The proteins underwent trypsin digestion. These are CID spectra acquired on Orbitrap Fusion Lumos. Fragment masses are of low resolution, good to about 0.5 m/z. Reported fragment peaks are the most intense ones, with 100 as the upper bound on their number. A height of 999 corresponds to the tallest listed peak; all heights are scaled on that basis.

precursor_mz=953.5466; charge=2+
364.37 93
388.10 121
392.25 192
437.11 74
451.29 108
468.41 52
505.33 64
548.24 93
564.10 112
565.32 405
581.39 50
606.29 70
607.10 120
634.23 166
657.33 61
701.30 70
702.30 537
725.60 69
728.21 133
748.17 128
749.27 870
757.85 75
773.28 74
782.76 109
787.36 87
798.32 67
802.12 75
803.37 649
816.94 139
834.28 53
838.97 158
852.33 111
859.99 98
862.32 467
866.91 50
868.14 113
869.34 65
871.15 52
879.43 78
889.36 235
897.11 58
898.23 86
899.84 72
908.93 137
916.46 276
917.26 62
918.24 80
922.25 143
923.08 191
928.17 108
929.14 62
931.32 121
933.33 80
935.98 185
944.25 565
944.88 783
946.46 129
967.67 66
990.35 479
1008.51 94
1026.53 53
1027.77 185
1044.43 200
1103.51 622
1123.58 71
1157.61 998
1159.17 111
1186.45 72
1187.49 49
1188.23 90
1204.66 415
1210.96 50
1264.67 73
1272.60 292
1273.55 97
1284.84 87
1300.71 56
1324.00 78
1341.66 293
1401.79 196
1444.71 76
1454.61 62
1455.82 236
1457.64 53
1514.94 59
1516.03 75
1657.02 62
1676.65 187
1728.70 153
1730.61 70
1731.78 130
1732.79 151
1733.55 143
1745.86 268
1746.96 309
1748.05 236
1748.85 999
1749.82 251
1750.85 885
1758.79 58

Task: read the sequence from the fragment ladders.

The precursor sits at m/z 953.5466 with charge 2+, so the neutral mass is 1905.079 Da.

y ions: C-terminus first, starting mass water plus a proton (19.018):
y1 451.29: +432.27 = K(+304.21)
y2 565.32: +114.03 = N
y3 702.30: +136.98 = H
y4 803.37: +101.07 = T
y5 916.46: +113.09 = L/I
y6 1044.43: +127.97 = Q
y7 1157.61: +113.18 = L/I
y8 1272.60: +114.99 = D
y9 1401.79: +129.19 = E
Whole peptide (MH+) minus the last y ion: 504.30 = a gap (could be A + E, or L/I + S, or T + V, after taking off the terminal +304.21, in either order)

b series, read from the N-terminus, starting from a proton (1.007):
b1 392.25: +391.24 = S with the terminal +304.21
b2 505.33: +113.08 = L/I
b3 634.23: +128.90 = E
b4 749.27: +115.04 = D
b5 862.32: +113.05 = L/I
b6 990.35: +128.03 = Q
b7 1103.51: +113.16 = L/I
b8 1204.66: +101.15 = T
b9 1341.66: +137.00 = H
b10 1455.82: +114.16 = N
Remainder from the last b ion to MH+ minus water: 432.26 = K(+304.21)

Answer: the peptide is [TMTpro]-SLEDLQLTHNK[TMTpro], with calculated mass 1905.082 Da. The ladders do not distinguish L from I.

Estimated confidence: 0.99
Fragment annotation: [(1157.61, "y7"), (749.27, "b4"), (944.88, "precursor-H2O++"), (803.37, "y4"), (1103.51, "b7"), (702.30, "y3"), (990.35, "b6"), (862.32, "b5"), (1204.66, "b8"), (565.32, "y2"), (1341.66, "b9"), (1272.60, "y8"), (916.46, "y5"), (1455.82, "b10"), (1044.43, "y6"), (1401.79, "y9"), (392.25, "b1"), (634.23, "b3"), (451.29, "y1"), (1273.55, "y8 isotope"), (548.24, "y2-NH3"), (757.85, "y10++"), (701.30, "y9++"), (606.29, "a3"), (505.33, "b2"), (917.26, "y5 isotope"), (1026.53, "y6-H2O")]